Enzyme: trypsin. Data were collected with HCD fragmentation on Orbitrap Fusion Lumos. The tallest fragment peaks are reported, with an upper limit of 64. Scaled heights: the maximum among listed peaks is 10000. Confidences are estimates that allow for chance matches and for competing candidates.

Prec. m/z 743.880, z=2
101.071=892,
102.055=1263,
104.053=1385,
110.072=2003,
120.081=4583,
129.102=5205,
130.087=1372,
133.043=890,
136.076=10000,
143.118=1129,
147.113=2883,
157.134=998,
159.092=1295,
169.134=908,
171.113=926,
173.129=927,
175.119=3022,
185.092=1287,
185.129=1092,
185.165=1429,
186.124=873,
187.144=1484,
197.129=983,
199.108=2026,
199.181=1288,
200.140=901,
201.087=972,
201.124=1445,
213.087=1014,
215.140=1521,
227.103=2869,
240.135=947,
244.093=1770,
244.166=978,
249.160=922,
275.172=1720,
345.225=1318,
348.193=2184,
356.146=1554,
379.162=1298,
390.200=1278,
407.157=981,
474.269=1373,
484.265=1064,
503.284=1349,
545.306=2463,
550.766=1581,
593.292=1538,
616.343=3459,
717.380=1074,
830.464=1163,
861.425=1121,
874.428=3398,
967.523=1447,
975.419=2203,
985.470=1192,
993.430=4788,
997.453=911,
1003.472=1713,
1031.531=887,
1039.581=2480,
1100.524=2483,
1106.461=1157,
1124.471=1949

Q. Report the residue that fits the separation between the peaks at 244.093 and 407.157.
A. The difference is 163.064, which corresponds to tyrosine (Y), residue mass 163.063.

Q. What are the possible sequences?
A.
#1 GADYIHLVDLN[+0.9840]GAK (prob. 0.99)

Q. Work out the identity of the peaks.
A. y1 (147.113) | y3 (275.172) | y4 (390.200) | y5 (503.284) | y7 (717.380) | y8 (830.464) | y9 (967.523) | y9++ (484.265) | b3 (244.093) | b4 (407.157) | y1-H2O (129.102) | y1-NH3 (130.087) | y2-H2O (200.140) | y2-NH3 (201.124) | a2 (101.071) | a4 (379.162) | H immonium (110.072) | Y immonium (136.076)

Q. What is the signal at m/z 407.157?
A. The signal at m/z 407.157 is annotated b4: the first 4 residues (GADY), charge 1+.

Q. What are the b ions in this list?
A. b3 and b4.

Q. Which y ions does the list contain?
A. y1, y3, y4, y5, y7, y8 and y9.